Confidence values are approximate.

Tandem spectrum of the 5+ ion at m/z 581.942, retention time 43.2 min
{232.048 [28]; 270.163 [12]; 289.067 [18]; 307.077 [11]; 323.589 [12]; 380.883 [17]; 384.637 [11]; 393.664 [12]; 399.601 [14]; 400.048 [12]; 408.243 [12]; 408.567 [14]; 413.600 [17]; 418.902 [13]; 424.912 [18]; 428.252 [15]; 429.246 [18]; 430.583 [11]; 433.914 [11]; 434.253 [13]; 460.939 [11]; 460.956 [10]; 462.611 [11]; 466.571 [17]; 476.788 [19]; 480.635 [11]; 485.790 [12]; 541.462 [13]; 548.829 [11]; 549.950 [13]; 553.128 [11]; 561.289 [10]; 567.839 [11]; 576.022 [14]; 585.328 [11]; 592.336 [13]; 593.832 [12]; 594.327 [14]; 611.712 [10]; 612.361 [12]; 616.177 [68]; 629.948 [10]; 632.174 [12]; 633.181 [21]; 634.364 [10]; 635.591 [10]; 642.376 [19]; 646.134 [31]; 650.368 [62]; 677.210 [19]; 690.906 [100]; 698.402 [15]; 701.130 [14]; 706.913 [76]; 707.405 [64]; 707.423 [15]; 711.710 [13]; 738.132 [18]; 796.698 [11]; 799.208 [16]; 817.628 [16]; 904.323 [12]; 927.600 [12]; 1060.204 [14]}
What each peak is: 642.38 [y10++], 690.91 [y11++], 460.94 [y11+++], 592.34 [b5], 429.25 [b7++], 485.79 [b8++], 593.83 [b10++], 650.37 [b11++], 433.91 [b11+++], 706.91 [b12++], 476.79 [b8-H2O++], 698.40 [b12-NH3++]
Top candidate: GIRQHHKISELLLPEDLKRFLLHL - strong, 90%
Backbone bonds with an ion: 8 of 23
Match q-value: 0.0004
Organism: Mus musculus
Stretches of unproven order: G1-H5, H6-K7, S9-E10, E15-L24

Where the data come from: The sample under study is from Mus musculus. Sample details: material: kidney; extract: endogenous peptide extract. A protease was not used on the sample before the peptides were measured. Instrument used: timsTOF HT.